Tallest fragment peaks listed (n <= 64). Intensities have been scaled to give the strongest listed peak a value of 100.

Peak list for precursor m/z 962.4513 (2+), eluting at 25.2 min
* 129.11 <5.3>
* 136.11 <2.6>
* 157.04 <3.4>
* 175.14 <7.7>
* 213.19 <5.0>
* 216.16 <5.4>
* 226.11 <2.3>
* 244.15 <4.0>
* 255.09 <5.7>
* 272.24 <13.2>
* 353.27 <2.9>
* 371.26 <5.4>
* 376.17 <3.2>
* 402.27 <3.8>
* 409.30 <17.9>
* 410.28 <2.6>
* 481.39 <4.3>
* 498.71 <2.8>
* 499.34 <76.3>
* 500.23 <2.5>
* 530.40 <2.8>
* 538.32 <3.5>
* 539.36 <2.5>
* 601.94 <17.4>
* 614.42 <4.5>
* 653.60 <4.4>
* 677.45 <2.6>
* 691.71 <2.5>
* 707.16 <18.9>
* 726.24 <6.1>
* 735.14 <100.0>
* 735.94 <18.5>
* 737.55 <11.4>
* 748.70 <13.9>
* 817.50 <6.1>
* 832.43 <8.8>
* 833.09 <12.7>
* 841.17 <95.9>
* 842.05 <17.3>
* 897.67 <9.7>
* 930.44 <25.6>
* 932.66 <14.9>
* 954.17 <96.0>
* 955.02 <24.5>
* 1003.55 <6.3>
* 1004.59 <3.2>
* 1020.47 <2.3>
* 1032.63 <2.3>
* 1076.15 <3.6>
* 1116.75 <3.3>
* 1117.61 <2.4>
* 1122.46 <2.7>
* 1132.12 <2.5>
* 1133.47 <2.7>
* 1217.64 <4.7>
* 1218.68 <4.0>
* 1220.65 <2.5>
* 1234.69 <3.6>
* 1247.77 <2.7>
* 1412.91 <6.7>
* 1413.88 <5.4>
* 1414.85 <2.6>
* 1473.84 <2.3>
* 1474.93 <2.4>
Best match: NEPDYATLYYREHPR
Reliability: 99%
Modifications: none; Precursor mass error: -1.6 ppm; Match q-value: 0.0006; Protein: NEDD4-binding protein 3 (N4bp3, Q8C7U1); Residues: 75-89; Species: Mus musculus; Residues whose order the peaks leave open: N1-E2, P3-D4, T7-L8, Y9-R11
Peaks accounted for: y1 (175.14) | y2 (272.24) | y3 (409.30) | y4 (538.32) | y7 (1020.47) | y9 (1234.69) | y10 2+ (653.60) | y11 2+ (735.14) | y13 2+ (841.17) | b2 (244.15) | y5-NH3 (677.45) | y7-NH3 (1003.55) | y8-NH3 (1116.75) | y9-NH3 (1217.64) | b2-H2O (226.11) | a2 (216.16) | imm Y (136.11) | y3 13C (410.28) | y7-NH3 13C (1004.59) | y8-NH3 13C (1117.61) | y9-NH3 13C (1218.68)

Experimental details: The material is from Mus musculus. Conditions of this sample: strain: TX1072 female embryonic stem cell line or derived clone; material: embryonic stem cell nuclear extract; extract: anti-FLAG immunoprecipitation, on-bead digest. Protein digestion was performed with trypsin. Instrument = Orbitrap Fusion; fragmentation = HCD. Fragment m/z values are accurate only to about 0.5.